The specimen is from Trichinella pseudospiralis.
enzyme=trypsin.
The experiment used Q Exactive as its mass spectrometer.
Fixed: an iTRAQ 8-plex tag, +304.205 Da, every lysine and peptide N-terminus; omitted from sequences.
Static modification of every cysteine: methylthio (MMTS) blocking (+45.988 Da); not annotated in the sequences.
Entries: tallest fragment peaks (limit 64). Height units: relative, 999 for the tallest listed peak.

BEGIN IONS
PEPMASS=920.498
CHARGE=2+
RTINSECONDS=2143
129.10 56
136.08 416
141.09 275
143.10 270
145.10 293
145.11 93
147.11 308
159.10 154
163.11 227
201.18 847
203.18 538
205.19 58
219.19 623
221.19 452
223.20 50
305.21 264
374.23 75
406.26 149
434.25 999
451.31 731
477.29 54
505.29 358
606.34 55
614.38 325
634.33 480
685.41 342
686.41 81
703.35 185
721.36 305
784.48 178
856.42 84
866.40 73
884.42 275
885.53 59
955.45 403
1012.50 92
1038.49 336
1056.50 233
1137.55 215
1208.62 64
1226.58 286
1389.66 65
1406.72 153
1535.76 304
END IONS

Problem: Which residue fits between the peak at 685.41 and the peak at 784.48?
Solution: The interval measures 99.07 and matches valine (V), residue mass 99.07.

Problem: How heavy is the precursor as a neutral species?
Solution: Neutral mass = 2 × (m/z − 1.00728) = 1838.981 Da.

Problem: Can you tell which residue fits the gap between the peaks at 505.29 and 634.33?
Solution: With a residue mass of 129.04, glutamate (E) matches the gap of 129.04.

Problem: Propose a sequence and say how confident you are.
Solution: EAESYATVAYK (secure, 99%)

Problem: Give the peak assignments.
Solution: 434.25 [b1] | 451.31 [y1] | 634.33 [b3] | 136.08 [Y immonium] | 955.45 [b6] | 505.29 [b2] | 685.41 [y3] | 1038.49 [b7-H2O] | 614.38 [y2] | 721.36 [b4] | 884.42 [b5] | 305.21 [intact tag] | 1056.50 [b7] | 1137.55 [b8-H2O] | 703.35 [b4-H2O] | 784.48 [y4] | 1406.72 [y10] | 406.26 [a1] | 856.42 [a5] | 866.40 [b5-H2O] | 1389.66 [b10] | 885.53 [y5] | 606.34 [a3] | 477.29 [a2]

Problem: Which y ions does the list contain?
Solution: y1, y2, y3, y4, y5 and y10.

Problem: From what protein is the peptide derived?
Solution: Elongation factor Ts, mitochondrial (T4A_10708, A0A0V1DWV7), residues 568 to 578 (other genes whose proteins hold it: 3).